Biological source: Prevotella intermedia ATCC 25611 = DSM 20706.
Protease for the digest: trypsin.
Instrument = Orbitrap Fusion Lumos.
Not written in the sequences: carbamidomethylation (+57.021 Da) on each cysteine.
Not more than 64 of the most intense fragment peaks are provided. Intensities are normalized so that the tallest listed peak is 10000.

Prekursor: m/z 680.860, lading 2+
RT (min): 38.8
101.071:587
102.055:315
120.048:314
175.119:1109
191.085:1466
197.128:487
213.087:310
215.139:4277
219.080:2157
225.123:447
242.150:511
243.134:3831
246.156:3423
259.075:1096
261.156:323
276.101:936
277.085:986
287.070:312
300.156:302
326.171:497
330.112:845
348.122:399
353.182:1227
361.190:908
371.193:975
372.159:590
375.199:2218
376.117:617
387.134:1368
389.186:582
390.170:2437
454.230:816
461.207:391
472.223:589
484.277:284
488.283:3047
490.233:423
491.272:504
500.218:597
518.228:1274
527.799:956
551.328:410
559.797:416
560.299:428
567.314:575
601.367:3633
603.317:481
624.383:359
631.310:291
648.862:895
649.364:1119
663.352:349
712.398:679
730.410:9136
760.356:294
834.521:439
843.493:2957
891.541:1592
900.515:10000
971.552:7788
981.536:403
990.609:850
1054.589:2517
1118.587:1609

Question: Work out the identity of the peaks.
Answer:
y1: 175.119
y2: 246.156
y3: 375.199
y4: 488.283
y5: 601.367
y6: 730.410
y7: 843.493
y8: 900.515
y9: 971.552
y10: 1118.587
y10++: 559.797
b2: 243.134
b3: 390.170
b4: 461.207
b5: 518.228
b6: 631.310
b7: 760.356
y6-H2O: 712.398
y10-CH4SO: 1054.589
y10-CH4SO++: 527.799
b2-H2O: 225.123
b3-CH4SO: 326.171
b3-H2O: 372.159
b5-CH4SO: 454.230
b5-H2O: 500.218
b6-CH4SO: 567.314
a2: 215.139
a5: 490.233
a6: 603.317
precursor-CH4SO++: 648.862
M(ox)A-CO internal: 191.085
M(ox)A internal: 219.080
AGI internal: 242.150
EM(ox)-H2O internal: 259.075
M(ox)AG internal: 276.101
EM(ox) internal: 277.085
GIE internal: 300.156
EM(ox)A-H2O internal: 330.112
EM(ox)A internal: 348.122
M(ox)AGI internal: 389.186
imm. E: 102.055
y10++ isotope: 560.299
precursor-CH4SO++ isotope: 649.364

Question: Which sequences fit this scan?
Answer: LEM(ox)AGIEIIEAR - 0.99
Looks chimeric with: ELQVGPLHLLNK (2+, m/z 680.90): y2 261.156, b3 371.193, y5 624.383, y7 834.521, y8 891.541, y9 990.609